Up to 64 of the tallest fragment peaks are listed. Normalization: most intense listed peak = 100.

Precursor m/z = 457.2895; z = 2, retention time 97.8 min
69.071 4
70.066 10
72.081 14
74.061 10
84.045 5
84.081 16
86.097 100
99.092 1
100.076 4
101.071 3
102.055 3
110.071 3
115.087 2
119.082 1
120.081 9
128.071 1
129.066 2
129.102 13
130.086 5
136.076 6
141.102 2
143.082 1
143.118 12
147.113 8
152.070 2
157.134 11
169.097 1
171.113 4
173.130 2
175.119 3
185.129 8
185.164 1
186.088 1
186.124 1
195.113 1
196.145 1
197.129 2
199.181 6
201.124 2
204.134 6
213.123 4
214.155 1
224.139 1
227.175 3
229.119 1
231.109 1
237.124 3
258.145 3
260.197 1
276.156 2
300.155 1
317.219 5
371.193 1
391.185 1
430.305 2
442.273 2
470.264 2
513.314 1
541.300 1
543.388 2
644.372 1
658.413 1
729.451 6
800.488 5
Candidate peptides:
* IAADILGIK [almost certain, 99%]
Elemental formula: C42H76N10O12
Calculated mass: 912.5644 Da
Matched intensity: 64%
Cleavages seen: 8 of 8
Protein match: Ras-related protein Rab-28 (RAB28, A0A674HL07)
Position in protein: 174-182
Organism: Taeniopygia guttata
Observed mass: 912.564 Da
Peak labels:
147.113 y1
260.197 y2
317.219 y3
430.305 y4
543.388 y5
658.413 y6
729.451 y7
800.488 y8
185.129 b2
371.193 b4
129.102 y1-H2O
130.086 y1-NH3
157.134 a2
115.087 internal AA-CO
143.082 internal AA
143.118 internal LG-CO
171.113 internal LG
199.181 internal IL-CO
201.124 internal DI-CO
227.175 internal IL
229.119 internal DI
300.155 internal ADI
84.081 imm. K-NH3
86.097 imm. L/I

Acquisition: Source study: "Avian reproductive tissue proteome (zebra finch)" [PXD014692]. Taxonomy: Taeniopygia guttata. Digested with trypsin. Instrument: Q Exactive (fragmentation by HCD).